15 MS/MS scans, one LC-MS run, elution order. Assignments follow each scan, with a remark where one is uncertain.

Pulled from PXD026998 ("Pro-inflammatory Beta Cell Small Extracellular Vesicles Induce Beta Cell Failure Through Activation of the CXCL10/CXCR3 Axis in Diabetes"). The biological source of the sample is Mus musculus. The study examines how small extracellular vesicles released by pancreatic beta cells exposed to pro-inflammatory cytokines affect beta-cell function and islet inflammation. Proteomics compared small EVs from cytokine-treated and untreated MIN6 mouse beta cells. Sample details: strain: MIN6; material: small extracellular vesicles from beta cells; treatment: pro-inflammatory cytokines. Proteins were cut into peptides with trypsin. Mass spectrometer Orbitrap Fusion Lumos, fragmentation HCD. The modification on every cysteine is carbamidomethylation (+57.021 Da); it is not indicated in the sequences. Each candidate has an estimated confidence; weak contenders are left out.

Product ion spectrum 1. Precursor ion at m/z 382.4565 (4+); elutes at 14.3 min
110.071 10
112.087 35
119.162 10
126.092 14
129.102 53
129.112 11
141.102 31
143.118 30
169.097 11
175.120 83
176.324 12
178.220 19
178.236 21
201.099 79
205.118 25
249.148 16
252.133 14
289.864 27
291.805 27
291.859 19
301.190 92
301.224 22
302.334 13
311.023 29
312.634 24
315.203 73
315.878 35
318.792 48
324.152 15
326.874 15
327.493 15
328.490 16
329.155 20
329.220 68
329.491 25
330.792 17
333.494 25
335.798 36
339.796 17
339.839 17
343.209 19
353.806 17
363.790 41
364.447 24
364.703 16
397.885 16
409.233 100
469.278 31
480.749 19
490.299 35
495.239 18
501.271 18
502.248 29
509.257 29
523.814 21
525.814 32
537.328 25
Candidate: none found
Precursor neutral mass: 1525.797 Da

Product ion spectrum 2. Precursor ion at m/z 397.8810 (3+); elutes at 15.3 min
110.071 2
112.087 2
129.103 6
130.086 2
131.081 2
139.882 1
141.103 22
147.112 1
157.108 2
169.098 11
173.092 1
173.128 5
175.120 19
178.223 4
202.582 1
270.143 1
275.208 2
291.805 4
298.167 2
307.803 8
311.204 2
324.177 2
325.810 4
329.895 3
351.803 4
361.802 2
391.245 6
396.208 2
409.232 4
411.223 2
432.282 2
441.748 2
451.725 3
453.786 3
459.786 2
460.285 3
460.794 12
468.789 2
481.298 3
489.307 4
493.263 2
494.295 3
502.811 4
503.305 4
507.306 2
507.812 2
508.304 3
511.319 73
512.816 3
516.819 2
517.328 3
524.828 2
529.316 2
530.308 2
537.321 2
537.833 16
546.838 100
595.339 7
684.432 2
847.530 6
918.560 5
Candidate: unassigned
Precursor neutral mass: 1190.621 Da

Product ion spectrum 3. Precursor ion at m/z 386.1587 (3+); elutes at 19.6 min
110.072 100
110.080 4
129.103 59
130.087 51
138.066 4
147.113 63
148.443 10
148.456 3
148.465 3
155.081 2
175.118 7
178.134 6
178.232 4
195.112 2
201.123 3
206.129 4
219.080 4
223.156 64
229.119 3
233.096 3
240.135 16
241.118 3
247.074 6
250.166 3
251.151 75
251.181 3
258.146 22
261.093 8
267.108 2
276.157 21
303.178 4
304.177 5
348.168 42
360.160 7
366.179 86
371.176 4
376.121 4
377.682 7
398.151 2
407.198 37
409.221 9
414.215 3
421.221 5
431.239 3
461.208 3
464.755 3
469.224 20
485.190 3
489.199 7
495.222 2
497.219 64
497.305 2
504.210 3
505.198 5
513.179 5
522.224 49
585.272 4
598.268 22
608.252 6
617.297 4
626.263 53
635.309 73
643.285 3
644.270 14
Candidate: unknown
Precursor neutral mass: 1155.454 Da

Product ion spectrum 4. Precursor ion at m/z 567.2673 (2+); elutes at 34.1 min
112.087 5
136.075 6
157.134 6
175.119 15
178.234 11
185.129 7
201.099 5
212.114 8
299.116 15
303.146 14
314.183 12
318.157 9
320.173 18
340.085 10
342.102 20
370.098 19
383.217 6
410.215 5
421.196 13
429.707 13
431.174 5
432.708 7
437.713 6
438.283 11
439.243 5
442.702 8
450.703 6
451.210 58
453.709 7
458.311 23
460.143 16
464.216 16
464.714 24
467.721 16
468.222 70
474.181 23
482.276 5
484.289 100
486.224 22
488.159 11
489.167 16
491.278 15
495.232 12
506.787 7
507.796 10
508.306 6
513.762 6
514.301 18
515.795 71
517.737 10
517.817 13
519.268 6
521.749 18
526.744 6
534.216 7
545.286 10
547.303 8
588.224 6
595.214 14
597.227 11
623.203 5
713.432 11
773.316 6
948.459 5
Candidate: unassigned
Precursor neutral mass: 1132.520 Da

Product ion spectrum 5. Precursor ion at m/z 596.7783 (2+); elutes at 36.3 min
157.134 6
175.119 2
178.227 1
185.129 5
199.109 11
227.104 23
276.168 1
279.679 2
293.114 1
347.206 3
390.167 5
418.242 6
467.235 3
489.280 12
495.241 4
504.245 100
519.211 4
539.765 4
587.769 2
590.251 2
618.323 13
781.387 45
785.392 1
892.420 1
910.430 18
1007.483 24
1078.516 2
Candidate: none found
Precursor neutral mass: 1191.542 Da
Several fragments fit a peptide of similar m/z: LAPEYEAAATR [z=2] - y1 175.119, b2 185.129, y2 276.168, y3 347.206, y4 418.242, y5 489.280, y6 618.323, y7 781.387, y8 910.430, y9 1007.483, y10 1078.516

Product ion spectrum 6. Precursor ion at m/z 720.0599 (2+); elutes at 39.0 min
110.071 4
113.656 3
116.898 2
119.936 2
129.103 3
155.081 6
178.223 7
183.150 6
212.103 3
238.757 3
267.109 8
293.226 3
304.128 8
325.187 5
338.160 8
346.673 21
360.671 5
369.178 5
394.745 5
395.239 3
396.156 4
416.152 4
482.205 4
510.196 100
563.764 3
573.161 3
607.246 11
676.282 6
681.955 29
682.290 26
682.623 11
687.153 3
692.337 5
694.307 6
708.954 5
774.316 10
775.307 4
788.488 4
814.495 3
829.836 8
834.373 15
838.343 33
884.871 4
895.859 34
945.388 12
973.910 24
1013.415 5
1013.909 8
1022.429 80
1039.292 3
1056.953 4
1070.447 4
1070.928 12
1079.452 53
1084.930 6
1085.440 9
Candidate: no peptide assigned
Precursor neutral mass: 1438.105 Da

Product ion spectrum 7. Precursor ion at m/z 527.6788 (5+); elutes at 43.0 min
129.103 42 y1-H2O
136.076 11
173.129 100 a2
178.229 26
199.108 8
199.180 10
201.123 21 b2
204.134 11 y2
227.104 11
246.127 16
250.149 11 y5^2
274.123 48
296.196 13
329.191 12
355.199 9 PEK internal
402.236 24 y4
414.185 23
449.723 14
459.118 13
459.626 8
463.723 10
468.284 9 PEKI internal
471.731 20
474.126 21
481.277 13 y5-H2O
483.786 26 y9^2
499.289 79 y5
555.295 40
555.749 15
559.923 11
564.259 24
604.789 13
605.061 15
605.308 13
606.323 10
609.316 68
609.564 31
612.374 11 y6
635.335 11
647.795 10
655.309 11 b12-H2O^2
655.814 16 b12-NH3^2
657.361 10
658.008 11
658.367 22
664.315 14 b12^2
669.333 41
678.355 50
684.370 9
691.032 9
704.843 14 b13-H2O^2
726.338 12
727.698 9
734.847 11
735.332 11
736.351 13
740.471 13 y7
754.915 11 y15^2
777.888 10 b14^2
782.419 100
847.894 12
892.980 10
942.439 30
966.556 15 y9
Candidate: TVPERFHCVGGSVQNPEKIPPTGK (0.90)
Mass error: +7.3 ppm; Share of listed intensity explained: 34%; Protein: Neuroendocrine convertase 2 (Pcsk2, P21661); Precursor neutral mass: 2633.358 Da; Residues whose order the peaks leave open: T1-V2, P3-V9, G10-S12, V13-Q14, P16-E17, P21-T22, G23-K24

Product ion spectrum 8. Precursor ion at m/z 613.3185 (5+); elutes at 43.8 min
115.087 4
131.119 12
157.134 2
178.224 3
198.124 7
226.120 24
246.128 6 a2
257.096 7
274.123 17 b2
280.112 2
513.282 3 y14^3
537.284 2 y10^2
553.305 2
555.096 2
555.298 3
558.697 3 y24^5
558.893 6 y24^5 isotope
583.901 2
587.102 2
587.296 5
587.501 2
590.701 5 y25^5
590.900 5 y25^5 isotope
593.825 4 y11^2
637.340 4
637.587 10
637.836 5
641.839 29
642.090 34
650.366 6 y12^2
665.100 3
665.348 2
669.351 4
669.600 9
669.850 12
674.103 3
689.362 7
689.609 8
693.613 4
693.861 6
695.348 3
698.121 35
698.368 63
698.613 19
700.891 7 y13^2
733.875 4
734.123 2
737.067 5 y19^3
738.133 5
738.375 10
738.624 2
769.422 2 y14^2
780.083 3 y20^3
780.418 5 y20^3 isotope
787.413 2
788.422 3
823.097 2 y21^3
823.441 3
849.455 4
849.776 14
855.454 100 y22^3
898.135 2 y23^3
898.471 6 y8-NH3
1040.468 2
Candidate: ICPQPEEHRIQHHTLLASPVRAEMGR (0.90)
Mass error: +3.6 ppm; Share of listed intensity explained: 33%; Protein: Alpha-2-macroglobulin (A2M, Q7SIH1); Precursor neutral mass: 3061.556 Da; Residues whose order the peaks leave open: H8-H12, A17-R26

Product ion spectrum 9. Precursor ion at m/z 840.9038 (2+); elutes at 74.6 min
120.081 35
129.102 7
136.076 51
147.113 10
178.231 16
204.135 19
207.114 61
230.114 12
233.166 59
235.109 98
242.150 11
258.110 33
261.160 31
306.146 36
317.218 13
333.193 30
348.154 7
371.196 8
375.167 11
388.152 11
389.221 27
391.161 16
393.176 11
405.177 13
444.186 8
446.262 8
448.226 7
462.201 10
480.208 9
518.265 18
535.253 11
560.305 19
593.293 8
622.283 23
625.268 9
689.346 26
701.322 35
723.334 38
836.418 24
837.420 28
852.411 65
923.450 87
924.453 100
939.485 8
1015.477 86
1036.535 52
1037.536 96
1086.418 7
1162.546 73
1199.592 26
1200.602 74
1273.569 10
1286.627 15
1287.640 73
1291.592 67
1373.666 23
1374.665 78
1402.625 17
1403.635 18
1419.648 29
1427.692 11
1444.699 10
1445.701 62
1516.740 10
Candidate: no peptide assigned
Precursor neutral mass: 1679.793 Da
Several fragments fit a peptide of similar m/z: YAASSYLSLTSSDWK [z=2] - y1 147.113, b2 235.109, b3 306.146, y2 333.193, b4 393.176, b5 480.208, y4 535.253, y5 622.283, y6 723.334, y7 836.418, y8 923.450, y9 1036.535, y10 1199.592, y11 1286.627, y12 1373.666, y13 1444.699

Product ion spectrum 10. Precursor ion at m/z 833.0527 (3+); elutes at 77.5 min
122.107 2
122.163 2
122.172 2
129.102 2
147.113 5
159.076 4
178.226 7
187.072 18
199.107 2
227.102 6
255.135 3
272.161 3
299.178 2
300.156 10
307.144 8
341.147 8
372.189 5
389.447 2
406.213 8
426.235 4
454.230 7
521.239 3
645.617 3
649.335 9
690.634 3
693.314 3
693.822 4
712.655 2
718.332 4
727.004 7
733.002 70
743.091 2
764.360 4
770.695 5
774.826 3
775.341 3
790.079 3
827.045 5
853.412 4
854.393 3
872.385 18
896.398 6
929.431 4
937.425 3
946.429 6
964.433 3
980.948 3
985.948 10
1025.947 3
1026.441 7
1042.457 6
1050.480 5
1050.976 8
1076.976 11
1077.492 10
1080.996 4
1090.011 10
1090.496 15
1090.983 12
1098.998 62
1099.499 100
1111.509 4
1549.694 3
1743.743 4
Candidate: unidentified
Precursor neutral mass: 2496.136 Da

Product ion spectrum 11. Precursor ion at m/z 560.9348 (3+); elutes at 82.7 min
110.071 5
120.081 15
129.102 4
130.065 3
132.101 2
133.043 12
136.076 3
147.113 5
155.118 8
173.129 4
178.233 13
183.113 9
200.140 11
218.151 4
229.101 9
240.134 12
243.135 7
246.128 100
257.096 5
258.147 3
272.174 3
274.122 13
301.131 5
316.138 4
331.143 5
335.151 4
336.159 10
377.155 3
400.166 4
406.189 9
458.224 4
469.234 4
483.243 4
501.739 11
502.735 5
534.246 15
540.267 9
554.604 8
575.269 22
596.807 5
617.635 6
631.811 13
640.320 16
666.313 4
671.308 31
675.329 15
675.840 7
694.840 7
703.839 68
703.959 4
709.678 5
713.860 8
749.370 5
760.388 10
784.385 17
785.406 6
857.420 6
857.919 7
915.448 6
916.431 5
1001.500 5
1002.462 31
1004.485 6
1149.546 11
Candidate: no reliable match
Precursor neutral mass: 1679.783 Da

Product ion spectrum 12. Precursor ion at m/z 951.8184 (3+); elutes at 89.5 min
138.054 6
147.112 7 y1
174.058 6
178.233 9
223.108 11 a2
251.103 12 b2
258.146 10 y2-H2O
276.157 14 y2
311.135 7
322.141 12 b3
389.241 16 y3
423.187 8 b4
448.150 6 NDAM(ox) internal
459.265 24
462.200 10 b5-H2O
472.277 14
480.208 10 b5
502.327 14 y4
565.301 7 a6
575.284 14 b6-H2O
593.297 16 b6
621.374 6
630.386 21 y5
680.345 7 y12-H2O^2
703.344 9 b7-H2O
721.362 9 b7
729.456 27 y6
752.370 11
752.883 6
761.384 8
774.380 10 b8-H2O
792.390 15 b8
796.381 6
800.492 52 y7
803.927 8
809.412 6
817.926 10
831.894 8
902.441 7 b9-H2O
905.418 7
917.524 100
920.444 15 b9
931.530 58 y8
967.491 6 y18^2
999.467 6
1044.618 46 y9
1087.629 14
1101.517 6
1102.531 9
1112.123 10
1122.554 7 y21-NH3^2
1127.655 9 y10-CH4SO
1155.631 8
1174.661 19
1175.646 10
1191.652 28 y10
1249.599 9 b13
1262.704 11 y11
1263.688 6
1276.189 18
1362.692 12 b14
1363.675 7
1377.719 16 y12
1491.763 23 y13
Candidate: SYATGIQAQGGTNINDAM(ox)LMAVQLLEK (0.90)
Mass error: +10.0 ppm; Share of listed intensity explained: 61%; Protein: Inter-alpha-trypsin inhibitor heavy chain H4 (ITIH4, Q3T052); Precursor neutral mass: 2852.433 Da; Residues whose order the peaks leave open: S1-Y2, G10-N13

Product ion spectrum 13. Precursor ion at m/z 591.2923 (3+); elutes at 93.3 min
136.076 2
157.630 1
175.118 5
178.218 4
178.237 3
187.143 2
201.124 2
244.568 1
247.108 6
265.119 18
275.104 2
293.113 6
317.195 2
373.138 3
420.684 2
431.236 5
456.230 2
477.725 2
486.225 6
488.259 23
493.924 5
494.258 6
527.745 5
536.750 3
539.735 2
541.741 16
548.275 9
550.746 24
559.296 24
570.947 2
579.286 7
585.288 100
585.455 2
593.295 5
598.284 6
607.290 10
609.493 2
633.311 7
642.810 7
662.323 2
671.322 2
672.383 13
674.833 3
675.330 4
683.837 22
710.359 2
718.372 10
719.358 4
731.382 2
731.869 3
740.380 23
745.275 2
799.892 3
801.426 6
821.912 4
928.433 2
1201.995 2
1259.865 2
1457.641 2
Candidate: no confident match
Precursor neutral mass: 1770.855 Da

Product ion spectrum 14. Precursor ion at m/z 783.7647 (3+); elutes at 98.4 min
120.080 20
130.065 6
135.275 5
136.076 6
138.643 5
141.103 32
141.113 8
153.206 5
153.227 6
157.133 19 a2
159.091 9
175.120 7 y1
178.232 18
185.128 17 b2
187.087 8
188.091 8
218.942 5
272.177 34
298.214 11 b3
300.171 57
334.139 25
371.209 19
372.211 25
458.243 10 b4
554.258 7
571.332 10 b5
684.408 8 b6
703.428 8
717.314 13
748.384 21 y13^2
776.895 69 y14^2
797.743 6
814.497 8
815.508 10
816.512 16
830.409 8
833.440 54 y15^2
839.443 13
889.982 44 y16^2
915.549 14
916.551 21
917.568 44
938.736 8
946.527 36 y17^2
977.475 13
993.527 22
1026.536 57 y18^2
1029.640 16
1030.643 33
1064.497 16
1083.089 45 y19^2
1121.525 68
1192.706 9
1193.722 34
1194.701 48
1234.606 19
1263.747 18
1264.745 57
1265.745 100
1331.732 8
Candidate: AILCLLLGGVERELENGSHIR (0.90)
Mass error: +3.8 ppm; Share of listed intensity explained: 30%; Protein: DNA replication licensing factor MCM3 (Mcm3, P25206); Precursor neutral mass: 2348.272 Da; Residues whose order the peaks leave open: A1-I2, G9-I20
Likely co-fragmented peptide: DAFLGSFLYEYSR [z=2] - b3 334.139, y4 554.258, y6 830.409, y7 977.475, y9 1121.525, y10 1234.606

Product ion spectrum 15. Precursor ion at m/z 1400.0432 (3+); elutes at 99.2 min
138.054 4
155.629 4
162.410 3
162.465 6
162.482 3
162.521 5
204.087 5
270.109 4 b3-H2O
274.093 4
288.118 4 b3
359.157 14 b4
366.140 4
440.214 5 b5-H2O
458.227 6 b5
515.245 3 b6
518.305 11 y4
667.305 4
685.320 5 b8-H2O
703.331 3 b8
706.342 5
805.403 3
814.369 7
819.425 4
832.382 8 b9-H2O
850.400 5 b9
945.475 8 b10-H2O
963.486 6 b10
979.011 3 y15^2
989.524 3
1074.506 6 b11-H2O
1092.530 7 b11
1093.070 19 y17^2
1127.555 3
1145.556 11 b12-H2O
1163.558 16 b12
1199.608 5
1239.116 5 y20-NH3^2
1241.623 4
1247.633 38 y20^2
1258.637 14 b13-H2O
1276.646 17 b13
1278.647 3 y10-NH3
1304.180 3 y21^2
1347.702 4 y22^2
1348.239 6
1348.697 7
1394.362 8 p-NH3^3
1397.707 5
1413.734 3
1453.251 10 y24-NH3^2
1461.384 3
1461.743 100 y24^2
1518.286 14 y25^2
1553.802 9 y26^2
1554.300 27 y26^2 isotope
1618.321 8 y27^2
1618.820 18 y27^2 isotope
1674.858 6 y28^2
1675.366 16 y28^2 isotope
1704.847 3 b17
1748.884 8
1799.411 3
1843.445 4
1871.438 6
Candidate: GTEAVGSTFLEAIPMSLPPDVEFNRPFLCILYDRNTK (0.90)
Mass error: +3.9 ppm; Share of listed intensity explained: 79%; Protein: Alpha-1-antiproteinase (SERPINA1, P34955); Precursor neutral mass: 4197.108 Da; Residues whose order the peaks leave open: G1-E3, S7-T8, P14-M15, P18-D20, V21-E22, F23-D33, R34-K37